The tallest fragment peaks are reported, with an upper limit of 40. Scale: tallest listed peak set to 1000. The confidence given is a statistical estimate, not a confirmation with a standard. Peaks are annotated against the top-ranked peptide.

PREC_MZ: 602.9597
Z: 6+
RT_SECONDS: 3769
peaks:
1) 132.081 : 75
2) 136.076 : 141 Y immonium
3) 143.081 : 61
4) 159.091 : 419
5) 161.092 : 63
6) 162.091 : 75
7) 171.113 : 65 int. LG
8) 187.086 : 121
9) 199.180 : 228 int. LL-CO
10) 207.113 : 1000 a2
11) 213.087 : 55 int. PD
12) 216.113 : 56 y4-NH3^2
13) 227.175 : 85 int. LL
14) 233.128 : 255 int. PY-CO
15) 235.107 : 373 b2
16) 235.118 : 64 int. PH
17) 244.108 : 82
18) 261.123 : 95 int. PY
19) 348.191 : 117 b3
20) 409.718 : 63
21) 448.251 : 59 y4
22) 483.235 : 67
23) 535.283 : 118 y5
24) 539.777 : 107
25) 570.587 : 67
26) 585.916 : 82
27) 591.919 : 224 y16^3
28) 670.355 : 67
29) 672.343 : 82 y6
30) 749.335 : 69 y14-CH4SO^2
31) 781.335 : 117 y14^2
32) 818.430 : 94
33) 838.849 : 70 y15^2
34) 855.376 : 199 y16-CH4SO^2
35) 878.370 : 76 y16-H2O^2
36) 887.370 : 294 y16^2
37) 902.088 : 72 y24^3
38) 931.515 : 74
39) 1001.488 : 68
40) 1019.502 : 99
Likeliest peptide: SFLLSTPYPHYHLGLLPDSDM(+15.99)TSHSQHSTATR
Probability: 0.90
Mods: oxidation on M21 | Elemental formula: C159H238N44O51S | Explained intensity: 70% | Species: Mus musculus | Neutral mass: 3611.715 Da

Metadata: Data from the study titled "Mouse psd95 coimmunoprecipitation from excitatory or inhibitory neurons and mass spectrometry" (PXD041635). Sampled organism(s): Mus musculus. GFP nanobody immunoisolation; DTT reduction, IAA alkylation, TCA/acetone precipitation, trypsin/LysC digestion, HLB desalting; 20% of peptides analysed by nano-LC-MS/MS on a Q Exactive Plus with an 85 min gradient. The sample: genotype: PSD95-GFP knock-in, Cre in CaMKII excitatory neurons; neuron type: excitatory; extract: GFP nanobody pull-down of PSD95 complexes. Protein cleavage by trypsin. Fragmentation method: HCD.